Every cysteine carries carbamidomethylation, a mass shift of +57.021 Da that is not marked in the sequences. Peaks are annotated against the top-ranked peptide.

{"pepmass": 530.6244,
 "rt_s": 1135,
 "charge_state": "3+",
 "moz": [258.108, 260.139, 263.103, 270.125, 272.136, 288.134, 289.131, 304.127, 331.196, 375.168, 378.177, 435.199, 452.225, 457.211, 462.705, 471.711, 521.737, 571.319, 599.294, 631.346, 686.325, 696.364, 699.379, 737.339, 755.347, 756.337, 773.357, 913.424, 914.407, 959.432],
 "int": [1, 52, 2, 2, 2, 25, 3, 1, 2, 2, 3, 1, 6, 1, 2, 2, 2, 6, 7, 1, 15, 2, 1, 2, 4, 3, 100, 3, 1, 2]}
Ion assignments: 696.364 = y13++
Ranking:
1. VVCSGEALSAELVKK - tentative
Observed mass: 1588.851 Da
Likely co-fragmented peptide: TWSSFYNR (2+), giving 288.134 = b2+, 375.168 = b3+, 452.225 = y3+, 599.294 = y4+, 686.325 = y5+, 773.357 = y6+, 959.432 = y7+

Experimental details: The biological source of the sample is Myxococcus xanthus. Sample conditions: material: cells; treatment: biotin 100 µM and cephalexin 35 µg/ml; time: 4 h; medium: 1% CTT liquid medium; extract: streptavidin enrichment of biotinylated proteins, on-bead tryptic digest. Protease used: trypsin. Instrument: Orbitrap Exploris 480 (fragmentation by HCD).